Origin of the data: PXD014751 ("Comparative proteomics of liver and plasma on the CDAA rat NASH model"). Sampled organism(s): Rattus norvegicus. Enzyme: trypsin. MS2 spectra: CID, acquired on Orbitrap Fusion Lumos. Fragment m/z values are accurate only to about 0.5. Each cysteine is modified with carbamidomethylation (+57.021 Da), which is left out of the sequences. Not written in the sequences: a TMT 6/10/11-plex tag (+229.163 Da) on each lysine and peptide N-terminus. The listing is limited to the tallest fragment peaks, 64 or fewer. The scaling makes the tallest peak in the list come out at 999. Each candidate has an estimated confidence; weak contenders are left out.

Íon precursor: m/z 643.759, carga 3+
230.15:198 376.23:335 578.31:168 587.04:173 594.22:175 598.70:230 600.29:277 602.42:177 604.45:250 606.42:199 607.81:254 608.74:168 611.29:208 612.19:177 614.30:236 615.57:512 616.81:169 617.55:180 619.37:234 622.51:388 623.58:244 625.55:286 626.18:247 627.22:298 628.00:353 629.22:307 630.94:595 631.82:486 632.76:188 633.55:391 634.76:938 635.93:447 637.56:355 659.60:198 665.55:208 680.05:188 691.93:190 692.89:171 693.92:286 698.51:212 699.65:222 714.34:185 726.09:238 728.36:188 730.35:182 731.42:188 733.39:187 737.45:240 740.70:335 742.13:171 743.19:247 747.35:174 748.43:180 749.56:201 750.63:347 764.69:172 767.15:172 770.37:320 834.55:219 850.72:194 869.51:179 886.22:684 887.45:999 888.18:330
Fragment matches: 376.23 = y(1) | 600.29 = b(4) | 665.55 = y(8)²⁺ | 733.39 = y(2) | 750.63 = y(10)²⁺ | 770.37 = b(6) | 834.55 = y(3) | 869.51 = b(7)
Assignment: AEAVVAVLLTKK - 98%
Elemental formula: C81[13C]12H164N17[15N]3O22 | Matched intensity: 12% | Cleavages seen: 7 of 11 | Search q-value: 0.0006 | Protein match: Fatty acid synthase (Fasn, P12785)